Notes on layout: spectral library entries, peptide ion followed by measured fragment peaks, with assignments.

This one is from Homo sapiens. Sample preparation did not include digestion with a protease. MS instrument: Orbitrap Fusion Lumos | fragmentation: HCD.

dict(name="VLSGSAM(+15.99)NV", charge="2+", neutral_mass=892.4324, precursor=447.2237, peaks=[
    (110.071,19),
    (118.086,8,"y1"),
    (120.081,33),
    (129.102,45),
    (136.076,20),
    (149.045,12),
    (167.055,10),
    (185.165,95,"a2"),
    (198.076,8),
    (201.123,6),
    (213.160,30,"b2"),
    (215.103,11,"y2-NH3"),
    (217.082,13),
    (226.082,12),
    (232.129,10,"y2"),
    (243.109,23),
    (245.077,10),
    (285.103,10),
    (285.119,6),
    (310.176,7),
    (331.661,7),
    (341.017,7),
    (343.015,27),
    (359.028,25),
    (360.027,17),
    (361.026,100),
    (362.138,6,"y3-NH3"),
    (375.075,13),
    (379.164,7,"y3"),
    (431.086,9),
    (432.157,8),
    (450.166,10),
    (475.668,8),
    (497.273,11,"b6-H2O"),
    (515.283,10,"b6"),
    (530.283,11),
    (547.181,9),
    (565.190,9),
    (617.290,7,"y7-CH4SO"),
    (650.426,7)
])
P(correct): 99%

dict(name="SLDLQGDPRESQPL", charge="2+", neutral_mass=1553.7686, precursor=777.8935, peaks=[
    (120.081,9),
    (127.086,6),
    (129.102,22),
    (136.076,11),
    (155.081,9),
    (171.076,11),
    (173.128,21,"a2"),
    (178.215,7),
    (187.108,10),
    (201.123,23,"b2"),
    (229.118,8,"internal-LD"),
    (229.155,63,"y2"),
    (250.119,11),
    (316.150,44,"b3"),
    (327.202,6),
    (406.173,13),
    (494.296,6),
    (570.300,9),
    (575.828,30),
    (593.293,8),
    (598.295,27,"internal-PRESQ"),
    (657.357,26),
    (756.426,9),
    (763.415,7),
    (809.417,6,"y7-NH3"),
    (826.443,100,"y7"),
    (947.394,10),
    (998.491,25,"y9"),
    (1012.488,6),
    (1053.591,10),
    (1098.527,23),
    (1109.526,11,"y10-NH3"),
    (1126.543,23,"y10"),
    (1150.646,57),
    (1177.613,8),
    (1198.573,7,"b11"),
    (1239.639,6,"y11"),
    (1298.636,11,"a12"),
    (1326.628,36,"b12"),
    (1354.654,8,"y12")
])
P(correct): 99%

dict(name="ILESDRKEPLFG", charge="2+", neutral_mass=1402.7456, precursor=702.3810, peaks=[
    (112.051,23),
    (120.081,49,"F immonium"),
    (129.102,56),
    (136.062,68),
    (136.076,22),
    (152.057,88),
    (171.076,33),
    (183.149,28),
    (199.181,100,"a2"),
    (211.144,35),
    (216.123,41),
    (223.107,40,"y2"),
    (227.175,53,"b2"),
    (298.201,25),
    (312.049,49),
    (312.715,53),
    (433.244,40,"y4"),
    (454.304,23),
    (495.342,21),
    (534.789,35,"b9++"),
    (574.372,39),
    (577.332,54),
    (591.330,33,"b10++"),
    (595.894,28),
    (605.228,22),
    (636.932,27),
    (645.839,47,"y11++"),
    (650.867,37),
    (824.529,22),
    (826.447,24),
    (901.431,24),
    (955.484,57),
    (971.516,97,"b8"),
    (979.949,26),
    (1048.548,32,"y9"),
    (1068.571,21,"b9"),
    (1102.551,46),
    (1107.707,48),
    (1177.584,86,"y10"),
    (1181.649,26,"b10")
])
P(correct): 99%